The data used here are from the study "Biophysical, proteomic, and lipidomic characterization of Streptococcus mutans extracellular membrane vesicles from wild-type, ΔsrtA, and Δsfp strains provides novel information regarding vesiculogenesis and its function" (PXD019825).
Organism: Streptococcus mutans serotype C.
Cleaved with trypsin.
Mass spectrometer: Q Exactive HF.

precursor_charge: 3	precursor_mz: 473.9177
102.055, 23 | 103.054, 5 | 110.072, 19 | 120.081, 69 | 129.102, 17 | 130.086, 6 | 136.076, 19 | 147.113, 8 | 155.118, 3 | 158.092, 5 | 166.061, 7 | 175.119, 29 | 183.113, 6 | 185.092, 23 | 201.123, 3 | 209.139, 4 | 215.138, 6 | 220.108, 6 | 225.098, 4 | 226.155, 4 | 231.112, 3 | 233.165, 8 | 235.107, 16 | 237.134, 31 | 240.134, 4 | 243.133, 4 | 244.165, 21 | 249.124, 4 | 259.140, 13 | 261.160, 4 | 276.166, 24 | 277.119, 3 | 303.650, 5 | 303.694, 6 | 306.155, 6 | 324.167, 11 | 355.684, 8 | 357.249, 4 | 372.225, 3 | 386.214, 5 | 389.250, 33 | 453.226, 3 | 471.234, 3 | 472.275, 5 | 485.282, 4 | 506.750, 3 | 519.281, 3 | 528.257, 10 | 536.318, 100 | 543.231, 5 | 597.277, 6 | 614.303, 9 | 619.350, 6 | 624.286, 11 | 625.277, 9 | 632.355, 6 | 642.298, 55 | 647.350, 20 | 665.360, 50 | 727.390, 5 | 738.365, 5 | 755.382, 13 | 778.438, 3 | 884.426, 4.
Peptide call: VHSFGNIEFLTR (secure, 99%)
Modifications: none; Formula: C65H98N18O18; Calculated mass: 1418.7306 Da; Explained intensity: 75%; Backbone bonds with an ion: 10 of 11; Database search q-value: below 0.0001; Protein: PTS transporter subunit EIIC (IGS65_007030, A0AAX1K1K8); Taxon: Streptococcus mutans; Order not fixed by the main ion series: V1-H2
Marked peaks:
536.318 y4
120.081 imm F
642.298 b6
665.360 y5
389.250 y3
237.134 b2
175.119 y1
276.166 y2
102.055 imm E
647.350 y5-H2O
110.072 imm H
235.107 int SF
259.140 y2-NH3
755.382 b7
324.167 b3
624.286 b6-H2O
528.257 b5
614.303 a6
625.277 b6-NH3
233.165 int FL-CO
306.155 b3-H2O
215.138 int LT
158.092 y1-NH3
727.390 a7
209.139 a2
225.098 int HS
884.426 b8
261.160 int FL
249.124 int EF-CO
243.133 int IE
453.226 b4-H2O
778.438 y6
372.225 y3-NH3
277.119 int EF
471.234 b4